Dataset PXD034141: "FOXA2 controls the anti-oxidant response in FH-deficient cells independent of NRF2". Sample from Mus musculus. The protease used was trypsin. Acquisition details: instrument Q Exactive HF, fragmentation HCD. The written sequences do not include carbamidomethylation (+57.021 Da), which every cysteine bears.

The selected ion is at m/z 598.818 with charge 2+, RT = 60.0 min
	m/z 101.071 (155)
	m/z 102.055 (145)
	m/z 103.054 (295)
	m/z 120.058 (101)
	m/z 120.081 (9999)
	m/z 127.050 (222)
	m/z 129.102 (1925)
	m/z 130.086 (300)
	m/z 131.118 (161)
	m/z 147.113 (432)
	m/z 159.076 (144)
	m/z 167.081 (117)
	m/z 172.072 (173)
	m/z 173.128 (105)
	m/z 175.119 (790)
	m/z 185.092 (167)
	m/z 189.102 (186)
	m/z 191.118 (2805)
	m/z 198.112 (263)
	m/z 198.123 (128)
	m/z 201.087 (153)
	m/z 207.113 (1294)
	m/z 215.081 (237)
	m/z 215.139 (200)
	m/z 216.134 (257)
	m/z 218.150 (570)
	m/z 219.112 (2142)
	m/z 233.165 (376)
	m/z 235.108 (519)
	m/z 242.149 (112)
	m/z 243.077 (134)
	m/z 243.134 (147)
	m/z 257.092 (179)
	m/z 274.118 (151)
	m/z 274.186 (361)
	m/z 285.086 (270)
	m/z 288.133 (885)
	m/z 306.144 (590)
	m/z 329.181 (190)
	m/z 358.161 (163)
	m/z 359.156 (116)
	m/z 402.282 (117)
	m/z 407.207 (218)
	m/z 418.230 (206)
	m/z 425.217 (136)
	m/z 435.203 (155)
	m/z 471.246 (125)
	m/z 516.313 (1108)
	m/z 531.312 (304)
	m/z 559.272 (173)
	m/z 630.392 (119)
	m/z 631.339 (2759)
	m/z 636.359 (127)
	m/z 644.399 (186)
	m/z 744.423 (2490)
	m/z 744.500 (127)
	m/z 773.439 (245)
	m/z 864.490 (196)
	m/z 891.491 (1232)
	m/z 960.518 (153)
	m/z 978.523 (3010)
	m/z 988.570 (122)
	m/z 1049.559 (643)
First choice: FASFIDK(glut)VR - 90%
Modified residues: glutarylation on K7
Chemical formula: C56H85N13O16
Intensity explained: 75%
Cleavages seen: 8 of 8
Precursor neutral mass: 1195.621 Da
Order taken from the database: none
Matched peaks:
y1	175.119
y2	274.186
y3	516.313
y4	631.339
y5	744.423
y6	891.491
y7	978.523
y8	1049.559
b2	219.112
b3	306.144
y7-H2O	960.518
b3-H2O	288.133
b4-H2O	435.203
a2	191.118
AS internal	159.076
SF-CO internal	207.113
SF internal	235.108
DK(glut) internal	358.161
IDK(glut) internal	471.246
Imm-F	120.081